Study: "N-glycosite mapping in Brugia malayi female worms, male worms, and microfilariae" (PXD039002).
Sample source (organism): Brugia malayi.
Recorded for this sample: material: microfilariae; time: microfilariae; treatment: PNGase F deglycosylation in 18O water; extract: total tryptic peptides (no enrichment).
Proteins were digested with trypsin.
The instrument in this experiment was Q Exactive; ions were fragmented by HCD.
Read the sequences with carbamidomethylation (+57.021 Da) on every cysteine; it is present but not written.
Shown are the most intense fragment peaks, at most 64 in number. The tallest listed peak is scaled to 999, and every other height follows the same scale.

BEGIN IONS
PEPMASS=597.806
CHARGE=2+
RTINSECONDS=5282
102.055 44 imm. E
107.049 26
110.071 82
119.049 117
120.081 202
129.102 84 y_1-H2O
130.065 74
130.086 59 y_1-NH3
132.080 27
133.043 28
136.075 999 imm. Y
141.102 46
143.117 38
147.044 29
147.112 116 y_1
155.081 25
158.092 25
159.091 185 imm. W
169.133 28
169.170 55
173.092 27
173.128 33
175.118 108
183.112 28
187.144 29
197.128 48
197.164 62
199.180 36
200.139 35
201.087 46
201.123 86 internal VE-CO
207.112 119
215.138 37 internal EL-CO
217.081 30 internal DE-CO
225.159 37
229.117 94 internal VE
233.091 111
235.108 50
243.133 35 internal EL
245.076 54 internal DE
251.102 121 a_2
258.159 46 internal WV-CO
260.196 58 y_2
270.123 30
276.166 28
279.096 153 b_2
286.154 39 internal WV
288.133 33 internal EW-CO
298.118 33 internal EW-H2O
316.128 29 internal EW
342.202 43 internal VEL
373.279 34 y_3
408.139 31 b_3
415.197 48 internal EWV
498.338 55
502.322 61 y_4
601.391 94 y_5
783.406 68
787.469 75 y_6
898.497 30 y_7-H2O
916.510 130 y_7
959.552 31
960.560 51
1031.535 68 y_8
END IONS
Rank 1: YDEWVELIK [high, 99%]
Mods: none | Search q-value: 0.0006 | Organism: Brugia malayi | Observed mass: 1193.597 Da | Residues the ladder does not order: none